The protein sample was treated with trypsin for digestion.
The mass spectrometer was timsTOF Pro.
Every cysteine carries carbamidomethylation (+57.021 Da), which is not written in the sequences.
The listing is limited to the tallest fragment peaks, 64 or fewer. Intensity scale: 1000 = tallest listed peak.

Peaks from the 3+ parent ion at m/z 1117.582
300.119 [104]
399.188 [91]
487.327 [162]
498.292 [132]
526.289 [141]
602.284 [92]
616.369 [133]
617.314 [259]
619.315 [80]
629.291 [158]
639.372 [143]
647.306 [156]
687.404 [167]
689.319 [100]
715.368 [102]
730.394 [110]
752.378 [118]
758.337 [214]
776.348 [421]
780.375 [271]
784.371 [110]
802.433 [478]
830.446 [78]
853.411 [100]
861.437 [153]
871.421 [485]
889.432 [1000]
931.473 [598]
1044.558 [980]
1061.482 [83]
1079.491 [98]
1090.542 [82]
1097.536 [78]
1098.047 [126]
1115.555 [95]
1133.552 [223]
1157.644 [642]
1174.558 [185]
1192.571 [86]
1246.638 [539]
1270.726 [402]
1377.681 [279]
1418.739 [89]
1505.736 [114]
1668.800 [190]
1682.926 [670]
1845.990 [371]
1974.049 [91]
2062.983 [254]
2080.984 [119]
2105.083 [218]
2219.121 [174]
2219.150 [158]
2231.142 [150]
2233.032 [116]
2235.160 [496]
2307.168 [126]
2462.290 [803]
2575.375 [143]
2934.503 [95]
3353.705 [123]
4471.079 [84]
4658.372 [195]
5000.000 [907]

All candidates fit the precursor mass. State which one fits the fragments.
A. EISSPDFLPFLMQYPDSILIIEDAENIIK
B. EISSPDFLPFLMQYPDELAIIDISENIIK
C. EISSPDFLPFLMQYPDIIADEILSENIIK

A, peptide EISSPDFLPFLMQYPDSILIIEDAENIIK.

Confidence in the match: confident
Peak annotations:
487.327,y4+
616.369,y5+
687.404,y6+
802.433,y7+
931.473,y8+
1044.558,y9+
1157.644,y10+
1270.726,y11+
1682.926,y15+
1845.990,y16+
1974.049,y17+
2105.083,y18+
2462.290,y21+
2575.375,y22+
2934.503,y25+
776.348,b7+
889.432,b8+
1133.552,b10+
1246.638,b11+
1377.681,b12+
1505.736,b13+
1668.800,b14+
2080.984,b18+
2307.168,b20+
399.188,b4-H2O+
758.337,b7-H2O+
871.421,b8-H2O+
2062.983,b18-H2O+
861.437,a8+
300.119,internal-SPD
526.289,internal-PDSIL
617.314,internal-PFLMQ
639.372,internal-PDSILI
780.375,internal-PFLMQY